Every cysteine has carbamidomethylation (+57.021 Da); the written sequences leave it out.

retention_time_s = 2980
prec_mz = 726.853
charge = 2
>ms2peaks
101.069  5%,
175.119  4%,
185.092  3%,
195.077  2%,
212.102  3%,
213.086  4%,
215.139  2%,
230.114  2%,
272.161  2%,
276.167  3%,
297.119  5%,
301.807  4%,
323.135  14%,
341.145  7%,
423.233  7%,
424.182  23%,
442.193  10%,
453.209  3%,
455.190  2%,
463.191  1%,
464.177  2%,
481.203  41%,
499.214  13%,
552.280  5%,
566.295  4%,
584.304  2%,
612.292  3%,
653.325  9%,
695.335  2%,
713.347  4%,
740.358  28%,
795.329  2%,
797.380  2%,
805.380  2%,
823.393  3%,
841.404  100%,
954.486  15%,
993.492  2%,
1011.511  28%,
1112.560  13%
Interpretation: (pyro)-QTQTGITSTEFTR
Certainty: near certain, 99%
Matched intensity: 93%
Bond coverage: 11 of 12
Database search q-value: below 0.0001
Protein: cutinase (SMACR_04107, A0A8S8ZK85)
Protein positions: 31-43
Taxon: Sordaria macrospora
Measured neutral mass: 1451.691 Da
Stretches of unproven order: Q1-T2
Assignments: [(101.069, "imm. Q"), (175.119, "y1"), (185.092, "a2"), (195.077, "b2-H2O"), (212.102, "internal TQ-H2O"), (213.086, "b2"), (215.139, "internal IT"), (230.114, "internal TQ"), (272.161, "internal TGI"), (276.167, "y2"), (323.135, "b3-H2O"), (341.145, "b3"), (423.233, "y3"), (424.182, "b4-H2O"), (442.193, "b4"), (481.203, "b5-H2O"), (499.214, "b5"), (552.280, "y4"), (584.304, "a6"), (612.292, "b6"), (653.325, "y5"), (695.335, "b7-H2O"), (713.347, "b7"), (740.358, "y6"), (823.393, "y7-H2O"), (841.404, "y7"), (954.486, "y8"), (993.492, "y9-H2O"), (1011.511, "y9"), (1112.560, "y10")]

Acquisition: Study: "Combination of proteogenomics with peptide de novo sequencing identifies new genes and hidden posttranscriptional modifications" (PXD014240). The material is from Sordaria macrospora. Digestion: trypsin.